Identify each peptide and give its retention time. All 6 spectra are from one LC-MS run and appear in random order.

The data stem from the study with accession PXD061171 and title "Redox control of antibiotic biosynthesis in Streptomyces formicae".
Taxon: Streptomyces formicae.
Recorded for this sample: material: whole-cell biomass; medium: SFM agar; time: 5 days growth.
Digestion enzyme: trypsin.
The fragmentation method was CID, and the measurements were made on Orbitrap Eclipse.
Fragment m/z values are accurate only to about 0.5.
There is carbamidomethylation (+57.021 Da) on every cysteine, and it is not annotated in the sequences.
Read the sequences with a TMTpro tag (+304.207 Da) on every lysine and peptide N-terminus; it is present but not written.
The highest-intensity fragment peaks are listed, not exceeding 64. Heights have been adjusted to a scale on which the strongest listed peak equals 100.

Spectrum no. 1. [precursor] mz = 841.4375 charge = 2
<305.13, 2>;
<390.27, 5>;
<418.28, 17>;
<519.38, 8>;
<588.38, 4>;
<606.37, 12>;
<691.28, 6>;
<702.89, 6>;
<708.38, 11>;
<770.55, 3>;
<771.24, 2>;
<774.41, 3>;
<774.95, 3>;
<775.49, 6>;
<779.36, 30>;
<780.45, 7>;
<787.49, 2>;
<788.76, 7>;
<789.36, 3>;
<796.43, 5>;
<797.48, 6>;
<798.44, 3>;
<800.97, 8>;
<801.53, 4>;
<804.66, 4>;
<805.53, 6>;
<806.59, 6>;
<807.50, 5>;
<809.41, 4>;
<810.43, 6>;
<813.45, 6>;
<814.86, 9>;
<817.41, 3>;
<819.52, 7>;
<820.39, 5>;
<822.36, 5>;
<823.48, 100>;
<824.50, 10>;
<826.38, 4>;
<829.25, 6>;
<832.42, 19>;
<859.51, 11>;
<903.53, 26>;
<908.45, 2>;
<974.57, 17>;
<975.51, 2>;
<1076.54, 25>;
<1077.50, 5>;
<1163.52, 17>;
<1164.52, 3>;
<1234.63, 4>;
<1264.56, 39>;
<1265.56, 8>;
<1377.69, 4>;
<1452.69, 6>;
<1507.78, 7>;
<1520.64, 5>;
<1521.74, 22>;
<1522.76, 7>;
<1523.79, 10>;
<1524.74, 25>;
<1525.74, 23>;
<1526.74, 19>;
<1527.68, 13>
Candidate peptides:
1. LTSPAEAPYGSER - 99%
Annotated peaks:
<305.13, 2> [unassigned];
<390.27, 5> [unassigned];
<418.28, 17> [b1];
<519.38, 8> [b2];
<588.38, 4> [b3-H2O];
<606.37, 12> [b3];
<691.28, 6> [y6-NH3];
<702.89, 6> [unassigned];
<708.38, 11> [y6];
<770.55, 3> [unassigned];
<771.24, 2> [unassigned];
<774.41, 3> [b5];
<774.95, 3> [unassigned];
<775.49, 6> [unassigned];
<779.36, 30> [y7];
<780.45, 7> [y7 isotope];
<787.49, 2> [unassigned];
<788.76, 7> [unassigned];
<789.36, 3> [unassigned];
<796.43, 5> [unassigned];
<797.48, 6> [unassigned];
<798.44, 3> [unassigned];
<800.97, 8> [unassigned];
<801.53, 4> [unassigned];
<804.66, 4> [unassigned];
<805.53, 6> [unassigned];
<806.59, 6> [unassigned];
<807.50, 5> [unassigned];
<809.41, 4> [unassigned];
<810.43, 6> [unassigned];
<813.45, 6> [unassigned];
<814.86, 9> [unassigned];
<817.41, 3> [unassigned];
<819.52, 7> [unassigned];
<820.39, 5> [unassigned];
<822.36, 5> [unassigned];
<823.48, 100> [unassigned];
<824.50, 10> [unassigned];
<826.38, 4> [unassigned];
<829.25, 6> [unassigned];
<832.42, 19> [p-H2O^2+];
<859.51, 11> [unassigned];
<903.53, 26> [b6];
<908.45, 2> [y8];
<974.57, 17> [b7];
<975.51, 2> [b7 isotope];
<1076.54, 25> [y10];
<1077.50, 5> [y10 isotope];
<1163.52, 17> [y11];
<1164.52, 3> [y11 isotope];
<1234.63, 4> [b9];
<1264.56, 39> [y12];
<1265.56, 8> [y12 isotope];
<1377.69, 4> [unassigned];
<1452.69, 6> [unassigned];
<1507.78, 7> [b12];
<1520.64, 5> [unassigned];
<1521.74, 22> [unassigned];
<1522.76, 7> [unassigned];
<1523.79, 10> [unassigned];
<1524.74, 25> [unassigned];
<1525.74, 23> [unassigned];
<1526.74, 19> [unassigned];
<1527.68, 13> [unassigned]
Elution time: 55.9 minutes

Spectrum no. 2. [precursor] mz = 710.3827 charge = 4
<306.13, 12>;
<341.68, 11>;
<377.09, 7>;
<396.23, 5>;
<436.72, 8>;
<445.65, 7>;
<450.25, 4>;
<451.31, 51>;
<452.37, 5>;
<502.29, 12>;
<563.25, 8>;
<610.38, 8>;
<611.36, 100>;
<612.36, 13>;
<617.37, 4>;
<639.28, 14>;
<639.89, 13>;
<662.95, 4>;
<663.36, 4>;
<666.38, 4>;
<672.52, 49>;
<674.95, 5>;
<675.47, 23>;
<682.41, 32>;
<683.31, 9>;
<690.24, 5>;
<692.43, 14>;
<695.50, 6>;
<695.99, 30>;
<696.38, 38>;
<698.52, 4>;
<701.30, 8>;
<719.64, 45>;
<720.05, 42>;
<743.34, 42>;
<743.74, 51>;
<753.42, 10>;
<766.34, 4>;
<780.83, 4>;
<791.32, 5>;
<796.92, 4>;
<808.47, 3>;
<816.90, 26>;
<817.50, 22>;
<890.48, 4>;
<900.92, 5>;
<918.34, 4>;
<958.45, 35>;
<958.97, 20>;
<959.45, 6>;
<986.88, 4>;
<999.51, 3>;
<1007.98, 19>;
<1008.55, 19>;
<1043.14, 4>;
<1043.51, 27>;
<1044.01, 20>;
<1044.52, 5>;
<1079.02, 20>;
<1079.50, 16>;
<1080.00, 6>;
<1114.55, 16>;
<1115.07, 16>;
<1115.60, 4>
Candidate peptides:
1. TIGNTVLDCPTRPADVAAACK - 99%
Annotated peaks:
<306.13, 12> [y2^2+];
<341.68, 11> [y3^2+];
<377.09, 7> [unassigned];
<396.23, 5> [unassigned];
<436.72, 8> [unassigned];
<445.65, 7> [unassigned];
<450.25, 4> [unassigned];
<451.31, 51> [y1];
<452.37, 5> [y1 isotope];
<502.29, 12> [b7^2+ or b2-NH3];
<563.25, 8> [unassigned];
<610.38, 8> [unassigned];
<611.36, 100> [y2];
<612.36, 13> [y2 isotope];
<617.37, 4> [unassigned];
<639.28, 14> [unassigned];
<639.89, 13> [b9^2+];
<662.95, 4> [unassigned];
<663.36, 4> [unassigned];
<666.38, 4> [unassigned];
<672.52, 49> [unassigned];
<674.95, 5> [unassigned];
<675.47, 23> [unassigned];
<682.41, 32> [y3];
<683.31, 9> [y3 isotope];
<690.24, 5> [unassigned];
<692.43, 14> [unassigned];
<695.50, 6> [unassigned];
<695.99, 30> [unassigned];
<696.38, 38> [unassigned];
<698.52, 4> [unassigned];
<701.30, 8> [unassigned];
<719.64, 45> [unassigned];
<720.05, 42> [unassigned];
<743.34, 42> [unassigned];
<743.74, 51> [unassigned];
<753.42, 10> [y4];
<766.34, 4> [unassigned];
<780.83, 4> [y12^2+];
<791.32, 5> [b5];
<796.92, 4> [unassigned];
<808.47, 3> [unassigned];
<816.90, 26> [b12^2+];
<817.50, 22> [unassigned];
<890.48, 4> [b6];
<900.92, 5> [b14^2+];
<918.34, 4> [unassigned];
<958.45, 35> [b15^2+];
<958.97, 20> [unassigned];
<959.45, 6> [unassigned];
<986.88, 4> [unassigned];
<999.51, 3> [unassigned];
<1007.98, 19> [b16^2+];
<1008.55, 19> [unassigned];
<1043.14, 4> [unassigned];
<1043.51, 27> [b17^2+];
<1044.01, 20> [unassigned];
<1044.52, 5> [unassigned];
<1079.02, 20> [b18^2+];
<1079.50, 16> [unassigned];
<1080.00, 6> [unassigned];
<1114.55, 16> [b19^2+];
<1115.07, 16> [unassigned];
<1115.60, 4> [unassigned]
Elution time: 65.9 minutes

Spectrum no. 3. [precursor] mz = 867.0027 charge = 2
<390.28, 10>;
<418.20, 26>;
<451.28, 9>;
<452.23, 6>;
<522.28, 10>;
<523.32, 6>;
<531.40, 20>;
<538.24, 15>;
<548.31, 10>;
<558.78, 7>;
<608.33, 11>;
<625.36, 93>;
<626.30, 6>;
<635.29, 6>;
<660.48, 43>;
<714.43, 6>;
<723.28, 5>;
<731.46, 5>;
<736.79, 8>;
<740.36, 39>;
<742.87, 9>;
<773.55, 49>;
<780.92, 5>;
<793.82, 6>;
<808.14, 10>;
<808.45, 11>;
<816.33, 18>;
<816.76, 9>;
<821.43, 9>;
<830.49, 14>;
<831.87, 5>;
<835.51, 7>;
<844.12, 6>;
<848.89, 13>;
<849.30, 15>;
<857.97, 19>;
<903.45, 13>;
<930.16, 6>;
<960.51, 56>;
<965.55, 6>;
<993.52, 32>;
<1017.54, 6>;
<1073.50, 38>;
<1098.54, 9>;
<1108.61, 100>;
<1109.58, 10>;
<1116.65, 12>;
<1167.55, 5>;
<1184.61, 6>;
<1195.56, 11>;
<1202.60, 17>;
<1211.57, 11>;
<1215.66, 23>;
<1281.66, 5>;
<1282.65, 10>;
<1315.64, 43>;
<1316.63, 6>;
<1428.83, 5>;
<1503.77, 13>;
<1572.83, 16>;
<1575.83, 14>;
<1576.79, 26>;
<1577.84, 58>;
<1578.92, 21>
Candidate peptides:
1. ILEIGYDSSK - 99%
Annotated peaks:
<390.28, 10> [a1];
<418.20, 26> [b1];
<451.28, 9> [y1];
<452.23, 6> [unassigned];
<522.28, 10> [unassigned];
<523.32, 6> [unassigned];
<531.40, 20> [b2];
<538.24, 15> [y2];
<548.31, 10> [unassigned];
<558.78, 7> [unassigned];
<608.33, 11> [y3-NH3];
<625.36, 93> [y3];
<626.30, 6> [y3 isotope];
<635.29, 6> [unassigned];
<660.48, 43> [b3];
<714.43, 6> [unassigned];
<723.28, 5> [y4-NH3];
<731.46, 5> [unassigned];
<736.79, 8> [unassigned];
<740.36, 39> [y4];
<742.87, 9> [unassigned];
<773.55, 49> [b4];
<780.92, 5> [unassigned];
<793.82, 6> [unassigned];
<808.14, 10> [unassigned];
<808.45, 11> [unassigned];
<816.33, 18> [unassigned];
<816.76, 9> [unassigned];
<821.43, 9> [unassigned];
<830.49, 14> [b5];
<831.87, 5> [unassigned];
<835.51, 7> [unassigned];
<844.12, 6> [unassigned];
<848.89, 13> [unassigned];
<849.30, 15> [unassigned];
<857.97, 19> [p-H2O^2+];
<903.45, 13> [y5];
<930.16, 6> [unassigned];
<960.51, 56> [y6];
<965.55, 6> [a6];
<993.52, 32> [b6];
<1017.54, 6> [unassigned];
<1073.50, 38> [y7];
<1098.54, 9> [unassigned];
<1108.61, 100> [b7];
<1109.58, 10> [b7 isotope];
<1116.65, 12> [unassigned];
<1167.55, 5> [a8];
<1184.61, 6> [y8-H2O];
<1195.56, 11> [b8];
<1202.60, 17> [y8];
<1211.57, 11> [unassigned];
<1215.66, 23> [unassigned];
<1281.66, 5> [unassigned];
<1282.65, 10> [b9];
<1315.64, 43> [y9];
<1316.63, 6> [y9 isotope];
<1428.83, 5> [unassigned];
<1503.77, 13> [unassigned];
<1572.83, 16> [unassigned];
<1575.83, 14> [unassigned];
<1576.79, 26> [unassigned];
<1577.84, 58> [unassigned];
<1578.92, 21> [unassigned]
Elution time: 79.8 minutes

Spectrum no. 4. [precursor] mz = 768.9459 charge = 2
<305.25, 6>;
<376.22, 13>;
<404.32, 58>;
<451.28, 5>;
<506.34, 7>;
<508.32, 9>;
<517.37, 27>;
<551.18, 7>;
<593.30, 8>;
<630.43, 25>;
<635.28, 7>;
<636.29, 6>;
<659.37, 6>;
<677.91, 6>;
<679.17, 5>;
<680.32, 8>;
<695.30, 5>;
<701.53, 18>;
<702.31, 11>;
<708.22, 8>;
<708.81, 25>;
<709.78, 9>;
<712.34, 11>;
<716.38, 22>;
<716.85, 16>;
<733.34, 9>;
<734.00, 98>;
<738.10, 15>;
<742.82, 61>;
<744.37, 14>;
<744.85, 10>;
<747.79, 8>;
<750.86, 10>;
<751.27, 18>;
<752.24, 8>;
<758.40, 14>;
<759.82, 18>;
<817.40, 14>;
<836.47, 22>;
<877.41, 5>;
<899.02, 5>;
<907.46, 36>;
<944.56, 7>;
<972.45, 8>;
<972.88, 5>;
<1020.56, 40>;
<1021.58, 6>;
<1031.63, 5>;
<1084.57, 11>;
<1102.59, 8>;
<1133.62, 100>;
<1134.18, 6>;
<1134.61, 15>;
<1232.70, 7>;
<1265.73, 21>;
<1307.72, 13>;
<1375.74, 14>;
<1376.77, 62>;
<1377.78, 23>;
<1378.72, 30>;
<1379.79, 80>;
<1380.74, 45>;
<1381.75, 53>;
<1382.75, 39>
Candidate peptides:
1. VIIAGWSAYPR - 99%
Annotated peaks:
<305.25, 6> [unassigned];
<376.22, 13> [a1];
<404.32, 58> [b1];
<451.28, 5> [unassigned];
<506.34, 7> [y4];
<508.32, 9> [unassigned];
<517.37, 27> [b2];
<551.18, 7> [unassigned];
<593.30, 8> [y5];
<630.43, 25> [b3];
<635.28, 7> [unassigned];
<636.29, 6> [unassigned];
<659.37, 6> [unassigned];
<677.91, 6> [unassigned];
<679.17, 5> [unassigned];
<680.32, 8> [unassigned];
<695.30, 5> [unassigned];
<701.53, 18> [b4];
<702.31, 11> [unassigned];
<708.22, 8> [unassigned];
<708.81, 25> [unassigned];
<709.78, 9> [unassigned];
<712.34, 11> [unassigned];
<716.38, 22> [unassigned];
<716.85, 16> [unassigned];
<733.34, 9> [unassigned];
<734.00, 98> [unassigned];
<738.10, 15> [unassigned];
<742.82, 61> [unassigned];
<744.37, 14> [unassigned];
<744.85, 10> [unassigned];
<747.79, 8> [unassigned];
<750.86, 10> [unassigned];
<751.27, 18> [unassigned];
<752.24, 8> [unassigned];
<758.40, 14> [b5];
<759.82, 18> [p-H2O^2+];
<817.40, 14> [unassigned];
<836.47, 22> [y7];
<877.41, 5> [unassigned];
<899.02, 5> [unassigned];
<907.46, 36> [y8];
<944.56, 7> [b6];
<972.45, 8> [unassigned];
<972.88, 5> [unassigned];
<1020.56, 40> [y9];
<1021.58, 6> [y9 isotope];
<1031.63, 5> [b7];
<1084.57, 11> [b8-H2O];
<1102.59, 8> [b8];
<1133.62, 100> [y10];
<1134.18, 6> [unassigned];
<1134.61, 15> [unassigned];
<1232.70, 7> [unassigned];
<1265.73, 21> [b9];
<1307.72, 13> [unassigned];
<1375.74, 14> [unassigned];
<1376.77, 62> [unassigned];
<1377.78, 23> [unassigned];
<1378.72, 30> [unassigned];
<1379.79, 80> [unassigned];
<1380.74, 45> [unassigned];
<1381.75, 53> [unassigned];
<1382.75, 39> [unassigned]
Elution time: 83.2 minutes

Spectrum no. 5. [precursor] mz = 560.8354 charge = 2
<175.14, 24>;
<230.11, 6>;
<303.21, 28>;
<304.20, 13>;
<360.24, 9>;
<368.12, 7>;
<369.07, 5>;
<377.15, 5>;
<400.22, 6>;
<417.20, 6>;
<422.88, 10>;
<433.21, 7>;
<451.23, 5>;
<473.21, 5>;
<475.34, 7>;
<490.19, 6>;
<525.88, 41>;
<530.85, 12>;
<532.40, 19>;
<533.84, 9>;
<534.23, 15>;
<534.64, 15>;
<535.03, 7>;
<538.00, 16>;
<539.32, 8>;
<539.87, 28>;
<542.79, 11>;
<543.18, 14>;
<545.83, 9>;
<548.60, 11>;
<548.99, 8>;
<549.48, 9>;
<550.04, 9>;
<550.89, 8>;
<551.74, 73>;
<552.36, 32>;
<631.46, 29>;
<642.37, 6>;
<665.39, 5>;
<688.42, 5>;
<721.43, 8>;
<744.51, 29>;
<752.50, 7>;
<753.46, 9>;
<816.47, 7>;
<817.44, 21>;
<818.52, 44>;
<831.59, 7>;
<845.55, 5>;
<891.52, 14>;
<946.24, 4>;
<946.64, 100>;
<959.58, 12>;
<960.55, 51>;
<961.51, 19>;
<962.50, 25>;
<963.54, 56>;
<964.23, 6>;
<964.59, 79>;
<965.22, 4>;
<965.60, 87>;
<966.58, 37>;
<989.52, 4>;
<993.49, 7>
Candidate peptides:
1. GAVVISDR - 99%
Annotated peaks:
<175.14, 24> [y1];
<230.11, 6> [unassigned];
<303.21, 28> [unassigned];
<304.20, 13> [unassigned];
<360.24, 9> [y3-NH3];
<368.12, 7> [unassigned];
<369.07, 5> [unassigned];
<377.15, 5> [y3];
<400.22, 6> [unassigned];
<417.20, 6> [unassigned];
<422.88, 10> [unassigned];
<433.21, 7> [b2];
<451.23, 5> [unassigned];
<473.21, 5> [y4-NH3];
<475.34, 7> [unassigned];
<490.19, 6> [y4];
<525.88, 41> [unassigned];
<530.85, 12> [unassigned];
<532.40, 19> [b3];
<533.84, 9> [unassigned];
<534.23, 15> [unassigned];
<534.64, 15> [unassigned];
<535.03, 7> [unassigned];
<538.00, 16> [unassigned];
<539.32, 8> [unassigned];
<539.87, 28> [unassigned];
<542.79, 11> [unassigned];
<543.18, 14> [unassigned];
<545.83, 9> [unassigned];
<548.60, 11> [unassigned];
<548.99, 8> [unassigned];
<549.48, 9> [unassigned];
<550.04, 9> [unassigned];
<550.89, 8> [unassigned];
<551.74, 73> [p-H2O^2+];
<552.36, 32> [unassigned];
<631.46, 29> [b4];
<642.37, 6> [unassigned];
<665.39, 5> [unassigned];
<688.42, 5> [y6];
<721.43, 8> [unassigned];
<744.51, 29> [b5];
<752.50, 7> [unassigned];
<753.46, 9> [unassigned];
<816.47, 7> [unassigned];
<817.44, 21> [unassigned];
<818.52, 44> [unassigned];
<831.59, 7> [b6];
<845.55, 5> [unassigned];
<891.52, 14> [unassigned];
<946.24, 4> [unassigned];
<946.64, 100> [b7];
<959.58, 12> [unassigned];
<960.55, 51> [unassigned];
<961.51, 19> [unassigned];
<962.50, 25> [unassigned];
<963.54, 56> [unassigned];
<964.23, 6> [unassigned];
<964.59, 79> [unassigned];
<965.22, 4> [unassigned];
<965.60, 87> [unassigned];
<966.58, 37> [unassigned];
<989.52, 4> [unassigned];
<993.49, 7> [unassigned]
Elution time: 49.9 minutes

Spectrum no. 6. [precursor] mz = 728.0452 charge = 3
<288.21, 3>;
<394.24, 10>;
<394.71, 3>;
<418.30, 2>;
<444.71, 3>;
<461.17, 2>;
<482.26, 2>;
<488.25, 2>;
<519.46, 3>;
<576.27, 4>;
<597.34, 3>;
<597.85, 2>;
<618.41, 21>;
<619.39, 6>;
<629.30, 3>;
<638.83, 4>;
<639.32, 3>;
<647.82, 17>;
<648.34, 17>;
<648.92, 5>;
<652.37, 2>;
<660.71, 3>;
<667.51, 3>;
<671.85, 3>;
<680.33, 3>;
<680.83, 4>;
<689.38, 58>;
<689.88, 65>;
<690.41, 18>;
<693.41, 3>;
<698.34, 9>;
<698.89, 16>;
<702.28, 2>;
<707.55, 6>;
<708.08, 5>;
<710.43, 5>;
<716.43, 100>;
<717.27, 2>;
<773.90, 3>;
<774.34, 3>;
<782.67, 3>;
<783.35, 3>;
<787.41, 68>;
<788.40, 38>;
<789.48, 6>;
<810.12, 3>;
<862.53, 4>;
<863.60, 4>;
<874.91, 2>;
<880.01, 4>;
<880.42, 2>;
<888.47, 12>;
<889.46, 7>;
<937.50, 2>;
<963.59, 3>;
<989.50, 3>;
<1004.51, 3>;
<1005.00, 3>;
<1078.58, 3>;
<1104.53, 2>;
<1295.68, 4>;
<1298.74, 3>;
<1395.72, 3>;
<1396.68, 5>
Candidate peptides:
1. LSLPFTDDTTPSDAELR - 99%
Annotated peaks:
<288.21, 3> [y2];
<394.24, 10> [y7^2+];
<394.71, 3> [unassigned];
<418.30, 2> [b1];
<444.71, 3> [y8^2+];
<461.17, 2> [unassigned];
<482.26, 2> [unassigned];
<488.25, 2> [y4];
<519.46, 3> [unassigned];
<576.27, 4> [unassigned];
<597.34, 3> [b8^2+];
<597.85, 2> [unassigned];
<618.41, 21> [b3];
<619.39, 6> [b3 isotope];
<629.30, 3> [unassigned];
<638.83, 4> [b9-H2O^2+];
<639.32, 3> [unassigned];
<647.82, 17> [b9^2+];
<648.34, 17> [unassigned];
<648.92, 5> [unassigned];
<652.37, 2> [unassigned];
<660.71, 3> [y12^2+];
<667.51, 3> [unassigned];
<671.85, 3> [unassigned];
<680.33, 3> [unassigned];
<680.83, 4> [unassigned];
<689.38, 58> [b10-H2O^2+];
<689.88, 65> [unassigned];
<690.41, 18> [unassigned];
<693.41, 3> [unassigned];
<698.34, 9> [b10^2+];
<698.89, 16> [unassigned];
<702.28, 2> [unassigned];
<707.55, 6> [unassigned];
<708.08, 5> [unassigned];
<710.43, 5> [unassigned];
<716.43, 100> [unassigned];
<717.27, 2> [unassigned];
<773.90, 3> [unassigned];
<774.34, 3> [unassigned];
<782.67, 3> [unassigned];
<783.35, 3> [unassigned];
<787.41, 68> [y7];
<788.40, 38> [y7 isotope];
<789.48, 6> [unassigned];
<810.12, 3> [unassigned];
<862.53, 4> [b5];
<863.60, 4> [unassigned];
<874.91, 2> [unassigned];
<880.01, 4> [unassigned];
<880.42, 2> [unassigned];
<888.47, 12> [y8];
<889.46, 7> [y8 isotope];
<937.50, 2> [unassigned];
<963.59, 3> [b6];
<989.50, 3> [y9];
<1004.51, 3> [b16^2+];
<1005.00, 3> [unassigned];
<1078.58, 3> [b7];
<1104.53, 2> [y10];
<1295.68, 4> [unassigned];
<1298.74, 3> [unassigned];
<1395.72, 3> [b10];
<1396.68, 5> [unassigned]
Elution time: 87.4 minutes